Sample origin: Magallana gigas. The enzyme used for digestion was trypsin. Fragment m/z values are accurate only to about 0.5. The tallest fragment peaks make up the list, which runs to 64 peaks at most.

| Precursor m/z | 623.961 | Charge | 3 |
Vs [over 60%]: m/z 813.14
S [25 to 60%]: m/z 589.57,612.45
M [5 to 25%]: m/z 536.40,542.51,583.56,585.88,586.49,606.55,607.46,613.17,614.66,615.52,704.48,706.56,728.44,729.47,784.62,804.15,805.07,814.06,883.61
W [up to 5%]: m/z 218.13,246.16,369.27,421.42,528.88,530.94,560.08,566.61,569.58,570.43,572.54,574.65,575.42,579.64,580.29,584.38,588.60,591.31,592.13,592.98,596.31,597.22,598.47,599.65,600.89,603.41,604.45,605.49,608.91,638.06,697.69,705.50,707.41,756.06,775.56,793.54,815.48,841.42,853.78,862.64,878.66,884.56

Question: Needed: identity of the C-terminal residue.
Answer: K (lysine).

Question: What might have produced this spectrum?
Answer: NMGGVHMSSQHTVQTQK (confidence 99%)

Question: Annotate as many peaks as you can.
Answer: 218.13 (a2), 246.16 (b2), 528.88 (y9^2), 542.51 (y15^3), 596.31 (b6), 603.41 (y5), 704.48 (y6), 705.50 (y6 M+1), 706.56 (y12^2), 756.06 (y13^2), 784.62 (y14^2), 804.15 (y15-H2O^2), 813.14 (y15^2), 841.42 (y7)